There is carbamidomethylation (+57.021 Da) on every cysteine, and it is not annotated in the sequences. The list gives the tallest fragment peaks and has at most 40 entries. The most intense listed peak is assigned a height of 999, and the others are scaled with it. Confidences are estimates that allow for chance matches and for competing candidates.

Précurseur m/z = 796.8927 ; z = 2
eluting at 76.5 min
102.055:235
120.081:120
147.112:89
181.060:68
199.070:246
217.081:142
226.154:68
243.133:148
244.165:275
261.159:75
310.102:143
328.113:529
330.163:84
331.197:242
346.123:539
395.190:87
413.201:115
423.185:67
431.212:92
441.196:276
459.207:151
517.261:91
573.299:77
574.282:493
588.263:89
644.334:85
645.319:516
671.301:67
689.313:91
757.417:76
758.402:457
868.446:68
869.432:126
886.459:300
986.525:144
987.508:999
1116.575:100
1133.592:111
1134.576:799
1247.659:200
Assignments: y1 147.112 | y2 244.165 | y3 331.197 | y5 517.261 | y6 574.282 | y7 645.319 | y8 758.402 | y9 886.459 | y10 987.508 | y11 1134.576 | y12 1247.659 | b2 217.081 | b3 346.123 | b4 459.207 | y2-18 226.154 | y9-18 868.446 | y9-17 869.432 | y11-18 1116.575 | b2-18 199.070 | b3-18 328.113 | b4-18 441.196 | b5-18 588.263 | b6-18 689.313 | a1 102.055 | a4 431.212 | internal EL 243.133 | internal LF 261.159 | internal SEL 330.163 | imm F 120.081
What it could be:
* ESELFTQLAGGQ[Deamidated]SPK (98%)
Chemical formula: C69H109N17O26
Calculated monoisotopic mass: 1591.7730 Da
Matched intensity: 88%
Bond coverage: 12 of 14
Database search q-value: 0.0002
Species: Marchantia polymorpha
Observed mass: 1591.771 Da
Order taken from the database: E1-S2, G11-Q12

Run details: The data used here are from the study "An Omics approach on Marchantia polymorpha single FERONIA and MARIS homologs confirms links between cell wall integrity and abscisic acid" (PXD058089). The material is from Marchantia polymorpha. Experimental condition: run type: fraction series; material: thallus with rhizoids; pooled conditions: Tak-1, Tak-2, Mpfer-1, Mpmri-1; extract: strong cation exchange fractionation; fraction: SCX fraction 5. Proteins were cut into peptides with trypsin. Instrument: Q Exactive Plus, HCD.